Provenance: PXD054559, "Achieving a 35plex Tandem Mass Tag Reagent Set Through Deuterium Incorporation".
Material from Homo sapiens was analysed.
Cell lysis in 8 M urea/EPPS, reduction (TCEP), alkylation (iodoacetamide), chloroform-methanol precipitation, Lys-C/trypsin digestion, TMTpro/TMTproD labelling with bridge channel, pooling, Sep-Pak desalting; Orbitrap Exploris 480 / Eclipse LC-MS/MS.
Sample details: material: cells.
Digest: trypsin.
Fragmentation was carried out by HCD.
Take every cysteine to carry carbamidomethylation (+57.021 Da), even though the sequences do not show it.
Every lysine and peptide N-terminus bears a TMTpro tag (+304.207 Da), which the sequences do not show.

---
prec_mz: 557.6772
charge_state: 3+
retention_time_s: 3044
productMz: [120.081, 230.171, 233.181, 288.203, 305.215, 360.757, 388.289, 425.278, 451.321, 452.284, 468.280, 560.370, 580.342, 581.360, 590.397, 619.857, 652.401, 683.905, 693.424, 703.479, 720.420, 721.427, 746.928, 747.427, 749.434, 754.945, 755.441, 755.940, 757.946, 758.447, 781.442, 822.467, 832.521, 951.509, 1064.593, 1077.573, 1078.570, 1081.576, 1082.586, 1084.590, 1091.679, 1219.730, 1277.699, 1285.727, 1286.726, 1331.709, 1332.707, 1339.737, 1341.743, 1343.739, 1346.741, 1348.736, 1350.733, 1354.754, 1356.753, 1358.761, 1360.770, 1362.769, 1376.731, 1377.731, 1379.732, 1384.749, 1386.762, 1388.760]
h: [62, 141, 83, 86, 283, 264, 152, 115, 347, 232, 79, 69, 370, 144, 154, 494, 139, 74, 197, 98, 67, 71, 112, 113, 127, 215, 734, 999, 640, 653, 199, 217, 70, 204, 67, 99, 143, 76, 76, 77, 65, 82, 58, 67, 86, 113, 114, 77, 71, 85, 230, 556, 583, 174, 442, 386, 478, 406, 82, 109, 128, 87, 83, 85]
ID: FQLEELRK
Probability correct: 99%
Other candidates: nothing close
Modified residues: only the fixed ones; Explained intensity: 21%; Bonds covered: 7 of 7; Stretches of unproven order: none
Annotated peaks:
120.081  immonium F
305.215  whole tag
360.757  y3++
425.278  y4++
451.321  y1
452.284  b1
580.342  b2
590.397  y2-NH3
693.424  b3
703.479  y3-NH3
822.467  b4
832.521  y4-NH3
951.509  b5
1064.593  b6
1091.679  y6
1219.730  y7